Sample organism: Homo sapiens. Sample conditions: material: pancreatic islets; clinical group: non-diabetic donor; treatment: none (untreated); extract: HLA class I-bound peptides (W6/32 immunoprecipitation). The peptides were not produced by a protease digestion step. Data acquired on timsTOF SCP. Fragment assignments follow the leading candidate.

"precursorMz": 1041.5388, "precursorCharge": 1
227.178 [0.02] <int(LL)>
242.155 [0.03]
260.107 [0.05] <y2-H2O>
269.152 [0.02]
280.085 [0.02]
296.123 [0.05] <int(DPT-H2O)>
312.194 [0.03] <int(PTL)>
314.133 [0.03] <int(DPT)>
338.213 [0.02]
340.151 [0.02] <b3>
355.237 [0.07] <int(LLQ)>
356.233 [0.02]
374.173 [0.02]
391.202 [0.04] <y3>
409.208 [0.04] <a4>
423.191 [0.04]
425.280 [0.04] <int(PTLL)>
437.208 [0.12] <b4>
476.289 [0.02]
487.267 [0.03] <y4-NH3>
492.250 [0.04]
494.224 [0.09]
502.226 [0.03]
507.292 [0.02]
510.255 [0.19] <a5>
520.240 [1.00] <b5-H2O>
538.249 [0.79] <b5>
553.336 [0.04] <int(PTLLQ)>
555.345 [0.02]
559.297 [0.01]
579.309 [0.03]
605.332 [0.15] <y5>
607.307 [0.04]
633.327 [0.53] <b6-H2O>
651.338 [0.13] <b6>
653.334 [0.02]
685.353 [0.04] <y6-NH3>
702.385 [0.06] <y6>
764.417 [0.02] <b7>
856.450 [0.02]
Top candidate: (-17.03)-QLDPTLLQM
Certainty: 99%
Mods: cyclisation to pyroglutamate on the N-terminus
Formula: C46H76N10O15S
Calculated monoisotopic mass: 1040.5212 Da
Mass error: +9.9 ppm
Intensity explained: 88%
Bonds covered: 5 of 8
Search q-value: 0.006
Organism: Homo sapiens
Observed mass: 1040.532 Da
Stretches of unproven order: Q1-D3, Q8-M9